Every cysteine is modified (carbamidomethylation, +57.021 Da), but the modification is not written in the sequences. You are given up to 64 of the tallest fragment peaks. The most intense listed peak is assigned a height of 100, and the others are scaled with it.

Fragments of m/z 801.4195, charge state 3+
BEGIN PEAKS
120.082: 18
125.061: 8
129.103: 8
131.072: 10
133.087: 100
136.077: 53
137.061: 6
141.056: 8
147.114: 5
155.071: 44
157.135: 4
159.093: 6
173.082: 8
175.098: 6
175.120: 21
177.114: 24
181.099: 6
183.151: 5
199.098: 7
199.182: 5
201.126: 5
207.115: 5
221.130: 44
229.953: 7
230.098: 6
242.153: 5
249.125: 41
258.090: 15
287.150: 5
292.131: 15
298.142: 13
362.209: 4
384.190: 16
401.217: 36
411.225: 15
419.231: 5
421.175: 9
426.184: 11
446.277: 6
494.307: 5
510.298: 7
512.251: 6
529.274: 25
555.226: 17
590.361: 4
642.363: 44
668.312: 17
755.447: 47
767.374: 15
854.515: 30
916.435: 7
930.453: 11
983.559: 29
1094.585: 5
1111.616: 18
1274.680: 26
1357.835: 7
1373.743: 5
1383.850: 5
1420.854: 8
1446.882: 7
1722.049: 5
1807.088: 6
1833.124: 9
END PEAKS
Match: TFLPCPAELVYQEVILQPER (prob. 99%)
Modified residues: only the fixed ones | Formula: C110H172N26O32S | Mass error: +0.6 ppm | Backbone bonds with an ion: 13 of 19 | From protein: StAR-related lipid transfer protein 3 (STARD3, Q14849) | Position in protein: 287-306 | Protein's organism: Homo sapiens | Neutral mass: 2401.237 Da | Residues whose order the peaks leave open: T1-F2, P4-E8, P18-E19
Peak assignments:
m/z 120.082: imm. F
m/z 136.077: imm. Y
m/z 175.120: y(1)
m/z 221.130: a(2)
m/z 230.098: internal PC-CO
m/z 242.153: internal LQ
m/z 249.125: b(2)
m/z 258.090: internal PC
m/z 292.131: internal YQ
m/z 298.142: internal PAE
m/z 362.209: b(3)
m/z 384.190: y(3)-NH3
m/z 401.217: y(3)
m/z 411.225: internal PAEL
m/z 421.175: internal YQE
m/z 426.184: internal PCPA
m/z 510.298: internal PAELV
m/z 512.251: y(4)-NH3
m/z 529.274: y(4)
m/z 555.226: internal PCPAE
m/z 642.363: y(5)
m/z 668.312: internal PCPAEL
m/z 755.447: y(6)
m/z 854.515: y(7)
m/z 916.435: b(8)
m/z 983.559: y(8)
m/z 1094.585: y(9)-NH3
m/z 1111.616: y(9)
m/z 1274.680: y(10)
m/z 1373.743: y(11)

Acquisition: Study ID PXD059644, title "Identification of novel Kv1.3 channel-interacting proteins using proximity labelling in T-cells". The sample was prepared from Homo sapiens. Recorded for this sample: strain: Jurkat clone E6-1; material: cells; medium: RPMI-1640 with 10% FBS. Proteolytic enzyme: trypsin. The data come from Q Exactive. Where isotope peaks gave a fragment's charge, it was converted to its singly charged m/z.